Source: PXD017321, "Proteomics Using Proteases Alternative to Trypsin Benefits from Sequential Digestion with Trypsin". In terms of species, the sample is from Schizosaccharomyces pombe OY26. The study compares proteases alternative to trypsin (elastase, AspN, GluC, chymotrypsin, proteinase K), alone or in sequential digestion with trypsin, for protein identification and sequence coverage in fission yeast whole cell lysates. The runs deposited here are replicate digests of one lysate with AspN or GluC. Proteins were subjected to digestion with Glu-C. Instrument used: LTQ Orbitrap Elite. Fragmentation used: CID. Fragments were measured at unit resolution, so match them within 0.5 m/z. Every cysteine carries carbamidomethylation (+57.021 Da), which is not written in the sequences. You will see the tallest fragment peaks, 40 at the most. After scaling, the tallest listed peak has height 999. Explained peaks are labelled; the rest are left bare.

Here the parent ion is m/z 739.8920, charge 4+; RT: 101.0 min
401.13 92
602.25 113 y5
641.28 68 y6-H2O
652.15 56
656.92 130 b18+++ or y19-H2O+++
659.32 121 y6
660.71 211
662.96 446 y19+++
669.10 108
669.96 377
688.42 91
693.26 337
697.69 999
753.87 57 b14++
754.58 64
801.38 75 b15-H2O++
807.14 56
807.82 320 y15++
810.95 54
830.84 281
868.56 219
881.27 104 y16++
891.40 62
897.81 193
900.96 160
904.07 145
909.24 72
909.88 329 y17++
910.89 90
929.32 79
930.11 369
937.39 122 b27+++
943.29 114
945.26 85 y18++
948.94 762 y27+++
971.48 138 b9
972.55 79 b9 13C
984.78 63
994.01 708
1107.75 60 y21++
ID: IGPSLFKLDPAGFYIGYKATSAGPKQTE
Estimated confidence: 0.99
Molecular formula: C138H210N32O40
Calculated monoisotopic mass: 2955.5382 Da
Matched intensity: 38%
Protein: Probable proteasome subunit alpha type-1 (SPBC646.16, O94517)
Organism: Schizosaccharomyces pombe
Measured neutral mass: 2955.539 Da